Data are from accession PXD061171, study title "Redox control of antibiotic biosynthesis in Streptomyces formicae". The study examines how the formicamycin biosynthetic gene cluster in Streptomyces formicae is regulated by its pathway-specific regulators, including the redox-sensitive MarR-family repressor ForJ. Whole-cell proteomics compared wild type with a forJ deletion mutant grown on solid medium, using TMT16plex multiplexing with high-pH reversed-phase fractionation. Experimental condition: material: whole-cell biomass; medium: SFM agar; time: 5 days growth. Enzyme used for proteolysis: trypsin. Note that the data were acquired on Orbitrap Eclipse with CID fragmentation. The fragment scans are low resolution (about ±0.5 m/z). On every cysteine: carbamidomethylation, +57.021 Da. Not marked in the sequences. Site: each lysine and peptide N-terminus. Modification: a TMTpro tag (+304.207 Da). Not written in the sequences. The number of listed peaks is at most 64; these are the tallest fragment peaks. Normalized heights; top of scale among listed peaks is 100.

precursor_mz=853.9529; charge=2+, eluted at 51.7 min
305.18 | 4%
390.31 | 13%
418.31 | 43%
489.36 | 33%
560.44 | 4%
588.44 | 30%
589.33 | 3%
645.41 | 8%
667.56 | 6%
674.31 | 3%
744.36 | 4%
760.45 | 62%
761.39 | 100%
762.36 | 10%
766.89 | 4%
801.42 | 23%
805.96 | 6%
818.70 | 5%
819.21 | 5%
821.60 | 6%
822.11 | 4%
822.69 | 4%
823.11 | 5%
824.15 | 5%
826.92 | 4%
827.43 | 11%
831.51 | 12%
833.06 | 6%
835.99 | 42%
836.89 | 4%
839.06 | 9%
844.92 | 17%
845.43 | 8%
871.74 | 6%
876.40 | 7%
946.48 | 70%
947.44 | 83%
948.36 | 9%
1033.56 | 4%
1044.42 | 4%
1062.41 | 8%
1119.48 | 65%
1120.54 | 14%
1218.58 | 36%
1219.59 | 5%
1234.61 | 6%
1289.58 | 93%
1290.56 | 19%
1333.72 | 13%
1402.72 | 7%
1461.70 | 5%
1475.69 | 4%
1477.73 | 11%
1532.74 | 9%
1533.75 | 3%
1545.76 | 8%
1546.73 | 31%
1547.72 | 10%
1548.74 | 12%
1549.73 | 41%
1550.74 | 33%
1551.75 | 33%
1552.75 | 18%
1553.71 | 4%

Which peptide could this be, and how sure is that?
IAVGDADSSNVQAR
Est. probability: 99%
Runners-up: none close

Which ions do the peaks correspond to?
390.31 a(1), 418.31 b(1), 489.36 b(2), 560.44 a(3), 588.44 b(3), 589.33 b(3) M+1, 645.41 b(4), 674.31 y(6), 744.36 y(7)-NH3, 760.45 b(5), 761.39 y(7), 762.36 y(7) M+1, 831.51 b(6), 844.92 precursor-H2O++, 876.40 y(8), 946.48 b(7), 947.44 y(9), 948.36 y(9) M+1, 1033.56 b(8), 1044.42 y(10)-H2O, 1062.41 y(10), 1119.48 y(11), 1218.58 y(12), 1219.59 y(12) M+1, 1234.61 b(10), 1289.58 y(13), 1290.56 y(13) M+1, 1333.72 b(11), 1461.70 b(12), 1532.74 b(13), 1533.75 b(13) M+1

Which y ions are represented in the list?
y6, y7, y8, y9, y10, y11, y12 and y13.

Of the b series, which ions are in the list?
b1, b2, b3, b4, b5, b6, b7, b8, b10, b11, b12 and b13.